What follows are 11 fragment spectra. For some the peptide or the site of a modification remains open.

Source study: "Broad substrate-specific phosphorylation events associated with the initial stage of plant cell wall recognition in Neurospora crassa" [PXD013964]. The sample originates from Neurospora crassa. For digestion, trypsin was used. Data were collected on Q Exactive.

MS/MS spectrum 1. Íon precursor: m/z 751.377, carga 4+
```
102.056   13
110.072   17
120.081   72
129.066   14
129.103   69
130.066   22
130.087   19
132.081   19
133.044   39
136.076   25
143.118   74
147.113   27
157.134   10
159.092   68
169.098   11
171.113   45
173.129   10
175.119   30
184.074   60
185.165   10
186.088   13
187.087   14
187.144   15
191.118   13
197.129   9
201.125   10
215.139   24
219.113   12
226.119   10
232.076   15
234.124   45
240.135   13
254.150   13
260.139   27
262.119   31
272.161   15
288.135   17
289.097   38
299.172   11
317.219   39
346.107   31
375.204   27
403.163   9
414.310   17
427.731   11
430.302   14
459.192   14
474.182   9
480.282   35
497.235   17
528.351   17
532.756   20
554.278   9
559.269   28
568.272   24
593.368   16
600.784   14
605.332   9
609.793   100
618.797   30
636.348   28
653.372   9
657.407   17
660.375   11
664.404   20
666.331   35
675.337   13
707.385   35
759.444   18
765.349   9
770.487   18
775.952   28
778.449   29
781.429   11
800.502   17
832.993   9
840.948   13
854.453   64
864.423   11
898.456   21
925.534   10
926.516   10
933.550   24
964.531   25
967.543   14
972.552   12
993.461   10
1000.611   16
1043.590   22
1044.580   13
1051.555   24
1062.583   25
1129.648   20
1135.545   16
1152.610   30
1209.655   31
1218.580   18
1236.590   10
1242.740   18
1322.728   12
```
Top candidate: TPSNLDHVEAATLVC[+57.0215]AGLTSWNALYGLK as its M+1 isotope
Certainty: 0.99
Share of listed intensity explained: 43% | Species: Neurospora crassa | Order not shown by the fragments: T1-H7, V14-A16, G17-L18, G26-L27
Assignments:
- 102.056: imm E
- 110.072: imm H
- 129.103: y1-H2O
- 130.087: y1-NH3
- 133.044: imm C(cam)
- 136.076: imm Y
- 147.113: y1
- 159.092: imm W
- 171.113: a2
- 254.150: int. GLT-H2O
- 272.161: int. GLT
- 289.097: int. C[+57.0215]AG
- 299.172: int. NAL
- 317.219: y3
- 480.282: y4
- 497.235: b9²⁺
- 532.756: b10²⁺
- 559.269: b11-H2O²⁺
- 568.272: b11²⁺
- 593.368: y5
- 609.793: b12-H2O²⁺
- 618.797: b12²⁺
- 664.404: y6
- 666.331: b13-H2O²⁺
- 675.337: b13²⁺
- 765.349: b7
- 778.449: y7
- 864.423: b8
- 964.531: y8
- 993.461: b9
- 1051.555: y9
- 1135.545: b11
- 1152.610: y10
- 1218.580: b12-H2O
- 1236.590: b12
- 1322.728: y12

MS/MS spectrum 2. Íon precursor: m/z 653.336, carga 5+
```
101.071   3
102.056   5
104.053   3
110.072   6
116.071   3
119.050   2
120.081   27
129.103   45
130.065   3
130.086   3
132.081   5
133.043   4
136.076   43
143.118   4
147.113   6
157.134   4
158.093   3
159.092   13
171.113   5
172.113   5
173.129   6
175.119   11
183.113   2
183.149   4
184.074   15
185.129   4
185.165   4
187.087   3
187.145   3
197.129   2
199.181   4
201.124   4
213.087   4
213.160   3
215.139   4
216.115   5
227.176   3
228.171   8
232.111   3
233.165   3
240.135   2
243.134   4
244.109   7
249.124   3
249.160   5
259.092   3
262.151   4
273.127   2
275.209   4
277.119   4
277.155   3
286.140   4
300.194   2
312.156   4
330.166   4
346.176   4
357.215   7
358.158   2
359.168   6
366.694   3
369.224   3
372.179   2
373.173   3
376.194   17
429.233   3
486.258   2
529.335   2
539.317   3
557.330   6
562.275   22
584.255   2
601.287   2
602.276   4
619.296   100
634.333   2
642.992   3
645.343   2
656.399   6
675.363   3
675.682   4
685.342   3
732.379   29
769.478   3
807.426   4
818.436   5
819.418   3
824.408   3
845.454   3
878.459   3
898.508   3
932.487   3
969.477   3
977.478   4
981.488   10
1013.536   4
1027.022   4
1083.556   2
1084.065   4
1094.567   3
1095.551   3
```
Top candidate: VKESIVLEDSEIKHDAC[+57.0215]VLYSIIGWNSR as its M+2 isotope
Certainty: 0.99
Share of listed intensity explained: 64% | Species: Neurospora crassa | Order not shown by the fragments: V1-K2, S4-I5, S10-C17
Assignments:
- 102.056: imm E
- 110.072: imm H
- 133.043: imm C(cam)
- 136.076: imm Y
- 143.118: int. IG-CO
- 158.093: y1-NH3
- 159.092: imm W
- 171.113: int. IG
- 173.129: int. SI-CO
- 175.119: y1
- 183.113: int. SI-H2O
- 185.165: int. IV-CO
- 199.181: int. II-CO
- 201.124: int. SI
- 213.160: int. IV
- 215.139: int. LE-CO
- 216.115: int. GW-CO
- 227.176: int. II
- 228.171: b2
- 243.134: int. LE
- 244.109: int. GW
- 249.160: int. LY-CO
- 262.151: y2
- 273.127: y4-NH3²⁺
- 277.155: int. LY
- 300.194: int. SIV
- 312.156: int. ESI-H2O
- 330.166: int. ESI
- 357.215: b3
- 358.158: int. LED
- 359.168: y3-NH3
- 366.694: y6²⁺
- 376.194: y3
- 429.233: int. ESIV
- 529.335: a5
- 539.317: b5-H2O
- 557.330: b5
- 562.275: y4
- 601.287: y5-H2O
- 602.276: y5-NH3
- 619.296: y5
- 645.343: y11-H2O²⁺
- 656.399: b6
- 732.379: y6
- 769.478: b7
- 845.454: y7
- 898.508: b8
- 932.487: y8
- 977.478: b17²⁺
- 1013.536: b9
- 1027.022: b18²⁺
- 1083.556: b19²⁺
- 1084.065: b19²⁺+i
- 1095.551: y9

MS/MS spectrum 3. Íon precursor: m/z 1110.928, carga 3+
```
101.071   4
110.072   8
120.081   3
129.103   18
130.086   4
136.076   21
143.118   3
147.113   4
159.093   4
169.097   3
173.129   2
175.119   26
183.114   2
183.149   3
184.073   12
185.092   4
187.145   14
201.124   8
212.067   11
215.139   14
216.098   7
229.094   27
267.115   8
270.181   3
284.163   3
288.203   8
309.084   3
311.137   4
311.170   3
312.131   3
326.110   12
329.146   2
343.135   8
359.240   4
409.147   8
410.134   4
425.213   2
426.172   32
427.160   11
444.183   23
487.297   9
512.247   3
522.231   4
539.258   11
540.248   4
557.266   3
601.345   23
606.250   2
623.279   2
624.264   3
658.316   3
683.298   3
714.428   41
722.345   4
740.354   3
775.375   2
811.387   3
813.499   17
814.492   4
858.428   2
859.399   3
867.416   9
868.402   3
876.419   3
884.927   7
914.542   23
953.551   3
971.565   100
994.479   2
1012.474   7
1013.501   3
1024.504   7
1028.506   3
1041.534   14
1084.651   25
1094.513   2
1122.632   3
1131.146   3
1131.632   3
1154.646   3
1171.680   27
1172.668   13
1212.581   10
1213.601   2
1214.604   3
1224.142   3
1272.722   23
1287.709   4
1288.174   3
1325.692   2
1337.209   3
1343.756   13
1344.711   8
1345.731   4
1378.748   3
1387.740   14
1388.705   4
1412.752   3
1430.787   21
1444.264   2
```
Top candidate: NNNTITVQRPN[+0.9840]GSSTTTISATSLGTVLNQALR
Certainty: 0.90
Share of listed intensity explained: 71% | Species: Neurospora crassa | Order not shown by the fragments: V7-R9, P10-I18
Assignments:
- 101.071: imm Q
- 173.129: int. TV-CO
- 175.119: y1
- 183.114: int. TV-H2O
- 187.145: int. TI-CO
- 201.124: int. TV
- 212.067: b2-NH3
- 215.139: int. TI
- 216.098: int. NT
- 229.094: b2
- 288.203: y2
- 326.110: b3-NH3
- 343.135: b3
- 359.240: y3
- 426.172: b4-H2O
- 427.160: b4-NH3
- 444.183: b4
- 487.297: y4
- 539.258: b5-H2O
- 540.248: b5-NH3
- 557.266: b5
- 601.345: y5
- 658.316: b6
- 714.428: y6
- 740.354: b7-NH3
- 813.499: y7
- 867.416: b8-H2O
- 868.402: b8-NH3
- 914.542: y8
- 953.551: y9-H2O
- 971.565: y9
- 994.479: b19²⁺
- 1024.504: b9-NH3
- 1041.534: b9
- 1084.651: y10
- 1154.646: y11-NH3
- 1171.680: y11
- 1272.722: y12
- 1337.209: y26²⁺
- 1343.756: y13
- 1378.748: y27-H2O²⁺
- 1387.740: y27²⁺
- 1430.787: y14
- 1444.264: y28²⁺

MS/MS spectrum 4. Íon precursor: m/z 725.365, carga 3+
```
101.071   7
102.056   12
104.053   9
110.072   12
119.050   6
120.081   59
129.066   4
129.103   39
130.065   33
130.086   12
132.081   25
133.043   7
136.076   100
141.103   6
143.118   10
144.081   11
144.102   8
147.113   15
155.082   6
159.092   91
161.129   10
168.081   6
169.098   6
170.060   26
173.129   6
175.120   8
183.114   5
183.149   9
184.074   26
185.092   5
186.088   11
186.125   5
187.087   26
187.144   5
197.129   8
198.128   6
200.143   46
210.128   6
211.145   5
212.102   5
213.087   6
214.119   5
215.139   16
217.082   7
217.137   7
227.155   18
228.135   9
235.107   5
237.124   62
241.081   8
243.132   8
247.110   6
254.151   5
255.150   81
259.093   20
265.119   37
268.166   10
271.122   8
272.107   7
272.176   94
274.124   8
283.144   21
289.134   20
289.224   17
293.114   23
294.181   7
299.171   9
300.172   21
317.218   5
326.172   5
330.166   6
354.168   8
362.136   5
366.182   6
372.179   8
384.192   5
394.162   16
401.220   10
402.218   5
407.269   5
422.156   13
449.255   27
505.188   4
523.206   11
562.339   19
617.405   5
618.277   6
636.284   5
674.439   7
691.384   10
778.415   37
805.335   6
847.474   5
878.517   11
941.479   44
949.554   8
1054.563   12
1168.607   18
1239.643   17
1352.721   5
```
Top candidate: WLTYEELANLYSELC[+57.0215]K[+14.0157]K
Certainty: 0.90
Share of listed intensity explained: 42% | Species: Neurospora crassa | Order not shown by the fragments: W1-L2, Y4-E6
Assignments:
- 102.056: imm E
- 129.103: y1-H2O
- 130.086: y1-NH3
- 133.043: imm C(cam)
- 136.076: imm Y
- 147.113: y1
- 159.092: imm W
- 272.176: a2
- 289.224: y2
- 299.171: int. LAN
- 300.172: b2
- 330.166: int. SEL
- 354.168: int. EEL-H2O
- 372.179: int. EEL
- 394.162: int. TYE
- 401.220: b3
- 422.156: int. YEE
- 449.255: y3
- 523.206: int. TYEE
- 562.339: y4
- 691.384: y5
- 778.415: y6
- 941.479: y7
- 1054.563: y8
- 1168.607: y9
- 1239.643: y10
- 1352.721: y11

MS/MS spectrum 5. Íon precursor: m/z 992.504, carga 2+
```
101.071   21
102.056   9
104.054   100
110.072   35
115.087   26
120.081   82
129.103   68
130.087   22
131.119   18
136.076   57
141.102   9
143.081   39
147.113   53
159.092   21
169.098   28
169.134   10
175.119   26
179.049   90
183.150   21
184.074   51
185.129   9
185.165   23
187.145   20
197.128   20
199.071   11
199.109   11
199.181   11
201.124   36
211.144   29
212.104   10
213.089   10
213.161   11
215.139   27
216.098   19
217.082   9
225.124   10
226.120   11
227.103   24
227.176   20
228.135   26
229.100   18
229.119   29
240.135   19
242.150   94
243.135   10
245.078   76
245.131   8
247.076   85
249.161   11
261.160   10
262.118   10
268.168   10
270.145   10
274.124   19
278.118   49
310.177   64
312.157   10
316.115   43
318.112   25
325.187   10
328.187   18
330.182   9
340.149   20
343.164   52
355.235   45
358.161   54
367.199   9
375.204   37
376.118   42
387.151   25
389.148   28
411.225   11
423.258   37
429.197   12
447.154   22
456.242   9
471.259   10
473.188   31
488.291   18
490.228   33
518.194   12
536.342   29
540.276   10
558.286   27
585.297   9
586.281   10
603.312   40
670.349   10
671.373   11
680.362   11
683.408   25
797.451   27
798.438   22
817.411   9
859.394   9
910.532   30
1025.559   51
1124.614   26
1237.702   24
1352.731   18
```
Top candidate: AAMDELDLVDLNFLLYK as its M+1 isotope
Certainty: 0.99
Share of listed intensity explained: 43% | Species: Neurospora crassa | Order not shown by the fragments: none
Assignments:
- 102.056: imm E
- 104.054: imm M
- 115.087: a2
- 120.081: imm F
- 129.103: y1-H2O
- 130.087: y1-NH3
- 136.076: imm Y
- 143.081: b2
- 147.113: y1
- 274.124: b3
- 310.177: y2
- 318.112: int. AMD
- 328.187: int. DLV
- 340.149: int. DEL-H2O
- 358.161: int. DEL
- 375.204: int. LNF
- 376.118: int. MDE
- 389.148: b4
- 423.258: y3
- 447.154: int. AMDE
- 473.188: int. DELD
- 490.228: int. DLNF
- 518.194: b5
- 536.342: y4
- 683.408: y5
- 797.451: y6
- 859.394: b8
- 910.532: y7
- 1025.559: y8
- 1124.614: y9
- 1237.702: y10
- 1352.731: y11

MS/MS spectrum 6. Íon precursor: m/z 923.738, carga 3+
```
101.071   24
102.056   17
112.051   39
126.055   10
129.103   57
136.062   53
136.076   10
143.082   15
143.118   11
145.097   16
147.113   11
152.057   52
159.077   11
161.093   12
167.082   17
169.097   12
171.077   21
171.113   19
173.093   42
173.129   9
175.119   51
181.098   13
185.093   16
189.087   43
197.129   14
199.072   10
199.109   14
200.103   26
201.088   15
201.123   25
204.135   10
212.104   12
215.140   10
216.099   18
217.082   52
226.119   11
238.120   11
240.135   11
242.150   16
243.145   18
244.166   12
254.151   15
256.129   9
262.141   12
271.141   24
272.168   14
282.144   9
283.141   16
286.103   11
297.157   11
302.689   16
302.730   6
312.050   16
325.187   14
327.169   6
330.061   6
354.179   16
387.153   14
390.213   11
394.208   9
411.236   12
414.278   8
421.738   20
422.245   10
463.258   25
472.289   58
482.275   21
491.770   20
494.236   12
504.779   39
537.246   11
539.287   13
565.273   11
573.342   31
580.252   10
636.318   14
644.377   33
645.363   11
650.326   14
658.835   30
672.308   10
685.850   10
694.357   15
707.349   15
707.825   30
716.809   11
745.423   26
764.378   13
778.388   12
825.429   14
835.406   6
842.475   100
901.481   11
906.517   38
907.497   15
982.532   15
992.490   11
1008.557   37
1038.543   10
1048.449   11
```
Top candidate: SESTSEKTES[+79.9663]PSAELTT[+79.9663]PTATPSLR as its M+2 isotope
Certainty: 0.35
Next best: SES[+79.9663]TSEKTESPSAELTT[+79.9663]PTATPSLR as its M+2 isotope (0.10); SESTSEKT[+79.9663]ESPSAELTT[+79.9663]PTATPSLR as its M+2 isotope (0.10); SESTSEKTES[+79.9663]PSAELT[+79.9663]TPTATPSLR as its M+2 isotope (0.10); another sequence or form (0.35)
Localization is not certain.
Assignments under the best match:
- 102.056: imm E
- 175.119: y1
- 189.087: a2
- 199.072: b2-H2O
- 217.082: b2
- 238.120: int. PSA-H2O
- 256.129: int. PSA
- 286.103: b3-H2O
- 387.153: b4-H2O
- 421.738: y8²⁺
- 463.258: y9-H3PO4²⁺
- 472.289: y4
- 573.342: y5
- 644.377: y6
- 716.809: b14-H3PO4²⁺
- 745.423: y7
- 842.475: y8
- 1048.449: b10-H3PO4

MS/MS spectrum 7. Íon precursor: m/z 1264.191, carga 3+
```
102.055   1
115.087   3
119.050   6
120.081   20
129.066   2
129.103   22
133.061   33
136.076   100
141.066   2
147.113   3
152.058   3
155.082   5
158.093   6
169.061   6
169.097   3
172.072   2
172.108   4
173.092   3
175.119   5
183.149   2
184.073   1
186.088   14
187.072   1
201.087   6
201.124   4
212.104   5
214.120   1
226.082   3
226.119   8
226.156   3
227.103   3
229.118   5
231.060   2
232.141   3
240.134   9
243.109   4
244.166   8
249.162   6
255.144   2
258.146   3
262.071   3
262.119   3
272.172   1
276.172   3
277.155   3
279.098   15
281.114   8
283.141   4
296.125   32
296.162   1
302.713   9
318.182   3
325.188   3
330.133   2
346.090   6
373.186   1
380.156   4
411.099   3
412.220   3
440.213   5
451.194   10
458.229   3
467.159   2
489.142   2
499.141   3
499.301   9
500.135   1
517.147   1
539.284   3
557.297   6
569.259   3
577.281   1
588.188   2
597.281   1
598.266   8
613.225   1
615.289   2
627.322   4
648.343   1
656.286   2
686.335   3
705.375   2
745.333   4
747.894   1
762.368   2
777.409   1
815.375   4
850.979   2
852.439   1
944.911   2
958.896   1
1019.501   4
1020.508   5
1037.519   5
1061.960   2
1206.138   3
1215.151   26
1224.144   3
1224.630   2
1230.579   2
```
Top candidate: NAGPGAFFKFPEGGVESSGNGGAGNS[+79.9663]FGDAGNDDDLYN as its M+2 isotope
Certainty: 0.30
Next best: NAGPGAFFKFPEGGVESS[+79.9663]GNGGAGNSFGDAGNDDDLYN as its M+2 isotope (0.10); NAGPGAFFKFPEGGVES[+79.9663]SGNGGAGNSFGDAGNDDDLYN as its M+2 isotope (0.10); another sequence or form (0.50)
Localization is not certain.
Assignments under the best match:
- 102.055: imm E
- 120.081: imm F
- 129.066: int. AG
- 133.061: y1
- 136.076: imm Y
- 155.082: int. GP
- 158.093: a2
- 169.061: b2-NH3
- 172.072: int. GN
- 186.088: b2
- 187.072: int. EG
- 201.124: int. VE-CO
- 212.104: int. GPG
- 214.120: int. GGV
- 226.082: b3-NH3
- 226.119: int. AGP
- 227.103: int. PE
- 229.118: int. VE
- 231.060: int. DD
- 243.109: b3
- 249.162: int. LY-CO
- 276.172: int. FK
- 277.155: int. LY
- 279.098: y2-NH3
- 283.141: int. AGPG
- 296.125: y2
- 346.090: int. DDD
- 373.186: int. PGAF
- 380.156: b5-NH3
- 440.213: int. PEGGV
- 451.194: b6-NH3
- 569.259: int. PEGGVE
- 597.281: b7-H2O
- 598.266: b7-NH3
- 615.289: b7
- 745.333: b8-NH3
- 1037.519: b10

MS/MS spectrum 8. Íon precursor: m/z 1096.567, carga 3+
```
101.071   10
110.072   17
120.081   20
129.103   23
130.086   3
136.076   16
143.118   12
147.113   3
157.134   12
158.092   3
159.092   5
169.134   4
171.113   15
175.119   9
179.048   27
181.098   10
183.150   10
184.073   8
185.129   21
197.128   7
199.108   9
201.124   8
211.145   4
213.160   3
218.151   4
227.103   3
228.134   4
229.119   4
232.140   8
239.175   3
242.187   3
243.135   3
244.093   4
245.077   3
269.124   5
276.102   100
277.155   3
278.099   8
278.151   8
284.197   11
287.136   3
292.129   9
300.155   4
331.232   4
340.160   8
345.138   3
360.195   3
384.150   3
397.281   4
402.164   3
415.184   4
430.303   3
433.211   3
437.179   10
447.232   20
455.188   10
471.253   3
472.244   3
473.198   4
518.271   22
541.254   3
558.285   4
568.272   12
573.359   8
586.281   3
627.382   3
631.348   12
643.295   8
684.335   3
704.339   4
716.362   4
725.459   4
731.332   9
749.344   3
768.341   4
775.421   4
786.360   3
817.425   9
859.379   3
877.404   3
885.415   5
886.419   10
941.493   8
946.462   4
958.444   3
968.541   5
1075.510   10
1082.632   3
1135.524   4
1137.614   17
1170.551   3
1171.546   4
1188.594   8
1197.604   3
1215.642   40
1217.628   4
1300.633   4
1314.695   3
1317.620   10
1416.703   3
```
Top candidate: AIIKGEIDAGIGLENVQM[+15.9949]VELEEWLASQGR as its M+3 isotope
Certainty: 0.70
Next best: AIIKGEIDAGIGLEN[+0.9840]VQM[+15.9949]VELEEWLASQGR as its M+2 isotope (0.25)
A deamidated peptide is hard to tell from a heavier isotope of the unmodified one.
Species: Neurospora crassa
Assignments under the best match:
- 101.071: imm Q
- 157.134: a2
- 158.092: y1-NH3
- 159.092: imm W
- 175.119: y1
- 185.129: b2
- 228.134: int. GIG
- 232.140: y2
- 244.093: int. DAG
- 269.124: int. ASQ-H2O
- 284.197: int. IGL
- 287.136: int. ASQ
- 300.155: int. GEI
- 360.195: y3
- 447.232: y4
- 518.271: y5
- 586.281: y10-NH3²⁺
- 631.348: y6
- 725.459: b7
- 817.425: y7
- 946.462: y8
- 968.541: b10
- 1075.510: y9
- 1171.546: y10-NH3
- 1188.594: y10
- 1300.633: y11-NH3
- 1317.620: y11
- 1416.703: y12

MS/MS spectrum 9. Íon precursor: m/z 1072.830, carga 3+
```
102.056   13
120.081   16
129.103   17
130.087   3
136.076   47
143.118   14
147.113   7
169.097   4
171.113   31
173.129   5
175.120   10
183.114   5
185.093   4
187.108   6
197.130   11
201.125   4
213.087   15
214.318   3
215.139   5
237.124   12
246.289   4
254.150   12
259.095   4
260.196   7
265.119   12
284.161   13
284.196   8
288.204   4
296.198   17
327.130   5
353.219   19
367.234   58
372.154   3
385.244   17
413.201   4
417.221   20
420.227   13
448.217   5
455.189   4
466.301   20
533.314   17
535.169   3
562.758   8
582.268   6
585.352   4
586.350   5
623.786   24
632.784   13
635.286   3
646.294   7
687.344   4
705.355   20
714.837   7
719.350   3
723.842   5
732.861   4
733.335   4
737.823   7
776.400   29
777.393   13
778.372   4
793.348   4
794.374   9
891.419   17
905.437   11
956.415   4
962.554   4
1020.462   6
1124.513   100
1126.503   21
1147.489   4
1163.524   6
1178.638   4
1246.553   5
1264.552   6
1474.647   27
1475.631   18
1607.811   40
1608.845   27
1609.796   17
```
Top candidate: VSFNKEAEEETVTYLPDNQEDAGDLC[+57.0215]LK as its M+2 isotope
Certainty: 0.98
Share of listed intensity explained: 36% | Species: Neurospora crassa | Order not shown by the fragments: V1-S2, F3-N4, K5-E6, V12-Y14, P16-Q19, D21-D24
Assignments:
- 102.056: imm E
- 120.081: imm F
- 129.103: y1-H2O
- 130.087: y1-NH3
- 136.076: imm Y
- 147.113: y1
- 169.097: b2-H2O
- 187.108: b2
- 260.196: y2
- 327.130: int. PDN
- 372.154: int. NQE
- 420.227: y3
- 448.217: b4
- 455.189: int. PDNQ
- 533.314: y4
- 582.268: b10²⁺
- 623.786: b11-H2O²⁺
- 632.784: b11²⁺
- 687.344: b6-H2O
- 705.355: b6
- 723.842: b13-H2O²⁺
- 737.823: y13²⁺
- 776.400: b7
- 794.374: y14²⁺
- 891.419: y8
- 905.437: b8
- 1020.462: y9
- 1163.524: b10
- 1246.553: b11-H2O
- 1264.552: b11
- 1474.647: y13

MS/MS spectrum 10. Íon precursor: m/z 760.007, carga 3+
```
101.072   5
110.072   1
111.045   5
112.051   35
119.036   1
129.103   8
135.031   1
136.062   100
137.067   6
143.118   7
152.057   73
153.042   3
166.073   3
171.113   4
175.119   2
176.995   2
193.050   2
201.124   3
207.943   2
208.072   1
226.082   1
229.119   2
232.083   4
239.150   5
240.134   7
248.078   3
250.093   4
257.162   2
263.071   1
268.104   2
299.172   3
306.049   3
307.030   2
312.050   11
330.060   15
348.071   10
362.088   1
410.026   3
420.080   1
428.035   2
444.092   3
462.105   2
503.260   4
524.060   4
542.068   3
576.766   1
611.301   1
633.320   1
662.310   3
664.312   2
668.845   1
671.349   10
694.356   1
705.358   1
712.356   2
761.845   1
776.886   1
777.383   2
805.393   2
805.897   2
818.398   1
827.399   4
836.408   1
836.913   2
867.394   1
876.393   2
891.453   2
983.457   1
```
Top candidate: AVQKT[+79.9663]ESAAASGRTS[+79.9663]PAPSSGR as its M+2 isotope
Certainty: 0.35
Next best: AVQKTESAAAS[+79.9663]GRTS[+79.9663]PAPSSGR as its M+2 isotope (0.10); AVQKTES[+79.9663]AAASGRTS[+79.9663]PAPSSGR as its M+2 isotope (0.10); AVQKT[+79.9663]ESAAASGRT[+79.9663]SPAPSSGR as its M+2 isotope (0.05); another sequence or form (0.40)
Localization is not certain.
Assignments under the best match:
- 101.072: imm Q
- 143.118: a2
- 171.113: b2
- 175.119: y1
- 299.172: b3
- 503.260: y5
- 576.766: y11²⁺
- 671.349: y7
- 761.845: y16-NH3²⁺
- 876.393: y18-H3PO4²⁺

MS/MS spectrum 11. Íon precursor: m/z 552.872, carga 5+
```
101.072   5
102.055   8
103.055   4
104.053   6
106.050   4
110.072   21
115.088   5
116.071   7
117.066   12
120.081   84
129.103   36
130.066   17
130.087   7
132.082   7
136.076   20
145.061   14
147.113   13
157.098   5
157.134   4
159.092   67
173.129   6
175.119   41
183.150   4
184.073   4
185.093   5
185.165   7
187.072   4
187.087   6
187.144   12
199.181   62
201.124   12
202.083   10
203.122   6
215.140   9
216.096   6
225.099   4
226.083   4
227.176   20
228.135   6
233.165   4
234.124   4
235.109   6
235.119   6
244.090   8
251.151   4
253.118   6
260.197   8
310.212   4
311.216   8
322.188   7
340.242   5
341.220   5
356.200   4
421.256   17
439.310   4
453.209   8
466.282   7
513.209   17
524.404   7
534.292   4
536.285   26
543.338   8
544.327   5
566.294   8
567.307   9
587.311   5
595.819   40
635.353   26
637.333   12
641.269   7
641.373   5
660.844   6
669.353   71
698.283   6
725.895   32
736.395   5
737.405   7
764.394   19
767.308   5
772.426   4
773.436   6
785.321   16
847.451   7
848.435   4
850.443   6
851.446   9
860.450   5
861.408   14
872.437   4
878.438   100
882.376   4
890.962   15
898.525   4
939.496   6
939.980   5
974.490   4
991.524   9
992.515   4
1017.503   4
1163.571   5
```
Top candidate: SGGAPHYDPPSGWLFGVRPGEEYKR as its M+1 isotope
Certainty: 0.99
Share of listed intensity explained: 56% | Species: Neurospora crassa | Order not shown by the fragments: S1-G2, A4-D8, G12-W13, V17-R18, P19-E22, Y23-K24
Assignments:
- 102.055: imm E
- 110.072: imm H
- 117.066: a2
- 120.081: imm F
- 129.103: int. GV-CO
- 136.076: imm Y
- 145.061: b2
- 157.098: int. GV
- 159.092: imm W
- 175.119: y1
- 184.073: b3-H2O
- 185.093: int. PS
- 187.072: int. GE
- 202.083: b3
- 235.119: int. PH
- 466.282: y3
- 513.209: int. PHYD
- 567.307: y9²⁺
- 587.311: y10-NH3²⁺
- 595.819: y10²⁺
- 660.844: y11-NH3²⁺
- 669.353: y11²⁺
- 725.895: y12²⁺
- 767.308: b8-H2O
- 785.321: b8
- 847.451: y14²⁺
- 861.408: y7-NH3
- 872.437: y23³⁺
- 878.438: y7
- 882.376: b9
- 890.962: y15²⁺
- 939.496: y16²⁺
- 1017.503: y8-NH3